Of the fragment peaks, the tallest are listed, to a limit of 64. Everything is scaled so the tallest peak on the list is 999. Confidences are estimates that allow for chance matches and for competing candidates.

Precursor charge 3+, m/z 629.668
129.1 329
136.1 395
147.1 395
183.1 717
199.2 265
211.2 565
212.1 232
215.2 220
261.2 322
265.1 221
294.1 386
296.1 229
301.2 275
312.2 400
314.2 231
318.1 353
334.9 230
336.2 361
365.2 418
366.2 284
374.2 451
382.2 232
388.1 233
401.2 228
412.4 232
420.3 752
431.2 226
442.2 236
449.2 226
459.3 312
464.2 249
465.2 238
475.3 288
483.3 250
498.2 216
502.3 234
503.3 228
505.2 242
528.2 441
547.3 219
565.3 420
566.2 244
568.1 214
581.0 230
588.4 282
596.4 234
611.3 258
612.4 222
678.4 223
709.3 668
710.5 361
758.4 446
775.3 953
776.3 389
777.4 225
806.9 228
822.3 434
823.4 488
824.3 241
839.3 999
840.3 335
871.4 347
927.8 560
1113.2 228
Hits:
* M[Oxidation]LLMM[Oxidation]GLLLPLTYAM[Oxidation]K, 65%
* M[Oxidation]LLM[Oxidation]MGLLLPLTYAM[Oxidation]K, 30%
From protein: Cytochrome c1, heme protein, mitochondrial (Cyc1, Q9D0M3)
Measured neutral mass: 1885.982 Da
Assigned peaks, taking the likeliest candidate: y1-H2O = 129.1 | Y immonium = 136.1 | y1 = 147.1 | y3^2+ = 183.1 | b2 = 261.2 | y2 = 294.1 | y3 = 365.2 | b3 = 374.2 | y7^2+ = 420.3 | b8-H2O^2+ = 459.3 | b4 = 505.2 | y4 = 528.2 | y10-H2O^2+ = 581.0 | y5-H2O = 611.3 | b6 = 709.3 | b6 isotope = 710.5 | b7 = 822.3 | y7 = 839.3 | y7 isotope = 840.3 | b15^2+ = 871.4

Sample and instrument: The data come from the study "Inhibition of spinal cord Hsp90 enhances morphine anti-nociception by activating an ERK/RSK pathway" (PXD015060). The sample material stems from Mus musculus. Experimental condition: material: spinal cord lysate; extract: SDS-PAGE gel slice, in-gel trypsin digest. Data were collected on Orbitrap Fusion Lumos. Fragment masses are of low resolution, good to about 0.5 m/z.